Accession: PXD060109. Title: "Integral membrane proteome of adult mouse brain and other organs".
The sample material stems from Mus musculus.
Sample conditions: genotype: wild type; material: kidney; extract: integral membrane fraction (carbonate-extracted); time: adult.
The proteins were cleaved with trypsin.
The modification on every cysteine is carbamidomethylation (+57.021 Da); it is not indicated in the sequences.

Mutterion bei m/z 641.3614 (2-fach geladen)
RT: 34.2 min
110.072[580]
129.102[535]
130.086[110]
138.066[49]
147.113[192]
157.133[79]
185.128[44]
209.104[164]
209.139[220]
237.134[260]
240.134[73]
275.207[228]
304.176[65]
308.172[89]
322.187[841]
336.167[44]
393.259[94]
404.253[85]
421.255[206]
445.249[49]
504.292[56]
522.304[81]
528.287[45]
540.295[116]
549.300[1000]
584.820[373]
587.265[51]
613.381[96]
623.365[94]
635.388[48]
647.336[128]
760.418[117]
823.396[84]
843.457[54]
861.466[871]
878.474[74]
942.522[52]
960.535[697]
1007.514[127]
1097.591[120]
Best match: IAHVTLNEEKK
How sure: 0.99
Not ruled out: none
Mods: none
Molecular formula: C56H96N16O18
Theoretical neutral mass: 1280.7089 Da
Precursor error: -0.5 ppm
Share of listed intensity explained: 93%
Backbone bonds with an ion: 9 of 10
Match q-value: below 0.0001
From protein: Meprin A subunit alpha (Mep1a, P28825)
Location: 389-399
Marked peaks:
- Imm-H, 110.072
- y1-H2O, 129.102
- y1-NH3, 130.086
- y1, 147.113
- a2, 157.133
- b2, 185.128
- internal AH, 209.104
- internal HV-CO, 209.139
- internal HV, 237.134
- y2, 275.207
- b3-H2O, 304.176
- internal AHV, 308.172
- b3, 322.187
- a4, 393.259
- y3, 404.253
- b4, 421.255
- b5-H2O, 504.292
- b5, 522.304
- y9-H2O²⁺, 540.295
- y9²⁺, 549.300
- y10²⁺, 584.820
- b6, 635.388
- y5, 647.336
- y6, 760.418
- y7-H2O, 843.457
- y7, 861.466
- b8, 878.474
- y8-H2O, 942.522
- y8, 960.535
- b9, 1007.514
- y9, 1097.591